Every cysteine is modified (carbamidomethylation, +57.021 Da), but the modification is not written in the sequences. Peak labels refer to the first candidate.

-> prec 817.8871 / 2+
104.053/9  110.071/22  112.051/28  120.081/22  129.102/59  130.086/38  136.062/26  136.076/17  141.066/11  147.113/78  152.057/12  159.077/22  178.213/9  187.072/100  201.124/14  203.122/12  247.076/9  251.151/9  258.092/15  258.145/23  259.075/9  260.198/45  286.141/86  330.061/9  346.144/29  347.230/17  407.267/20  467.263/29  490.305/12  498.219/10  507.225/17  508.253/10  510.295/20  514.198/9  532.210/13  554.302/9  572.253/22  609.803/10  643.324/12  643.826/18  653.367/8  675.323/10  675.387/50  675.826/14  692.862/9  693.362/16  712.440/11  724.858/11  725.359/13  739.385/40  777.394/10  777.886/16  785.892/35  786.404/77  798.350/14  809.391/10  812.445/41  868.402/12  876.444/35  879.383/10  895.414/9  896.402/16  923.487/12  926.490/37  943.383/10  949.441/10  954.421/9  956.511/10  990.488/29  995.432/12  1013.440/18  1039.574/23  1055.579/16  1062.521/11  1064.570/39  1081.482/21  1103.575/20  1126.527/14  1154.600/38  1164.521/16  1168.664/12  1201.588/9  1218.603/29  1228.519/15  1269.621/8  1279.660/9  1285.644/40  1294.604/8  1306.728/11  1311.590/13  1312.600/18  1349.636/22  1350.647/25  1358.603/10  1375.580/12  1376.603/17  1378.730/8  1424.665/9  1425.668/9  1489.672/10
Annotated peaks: [(147.113, "y1"), (260.198, "y2"), (407.267, "y3"), (554.302, "y4"), (739.385, "y6"), (876.444, "y7"), (990.488, "y8"), (1103.575, "y9"), (1218.603, "y10"), (609.803, "y10^2"), (1349.636, "y11"), (675.323, "y11^2"), (724.858, "y12^2"), (187.072, "b2"), (286.141, "b3"), (532.210, "b5"), (896.402, "b8"), (1081.482, "b10"), (1228.519, "b11"), (1375.580, "b12"), (129.102, "y1-H2O"), (130.086, "y1-NH3"), (490.305, "y4-CH4SO"), (675.387, "y6-CH4SO"), (812.445, "y7-CH4SO"), (926.490, "y8-CH4SO"), (1039.574, "y9-CH4SO"), (1154.600, "y10-CH4SO"), (1285.644, "y11-CH4SO"), (643.324, "y11-CH4SO^2"), (692.862, "y12-CH4SO^2"), (514.198, "b5-H2O"), (1164.521, "b11-CH4SO"), (1311.590, "b12-CH4SO"), (1424.665, "b13-CH4SO"), (159.077, "a2"), (258.145, "a3"), (868.402, "a8"), (785.892, "p-CH4SO^2"), (346.144, "internal-VMD"), (104.053, "immonium M"), (110.071, "immonium H"), (120.081, "immonium F"), (643.826, "y11-CH4SO^2+i"), (675.826, "y11^2+i"), (725.359, "y12^2+i"), (1312.600, "b12-CH4SO+i"), (1350.647, "y11+i"), (1376.603, "b12+i"), (1425.668, "b13-CH4SO+i")]
Candidates, best first:
1. GEVMDLNHGQM[+15.9949]FLK	99%
Modifications: oxidation on M11
Formula: C70H111N19O22S2
Calculated mass: 1633.7592 Da
Precursor error: +0.2 ppm
Cleavages seen: 11 of 13

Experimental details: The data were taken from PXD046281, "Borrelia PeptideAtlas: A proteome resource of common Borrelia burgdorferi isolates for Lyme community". Derived from Borreliella burgdorferi. Recorded for this sample: run type: fraction series; strain: B31-5A4; extract: total proteome, high pH reversed-phase fractionation; fraction: fraction 2.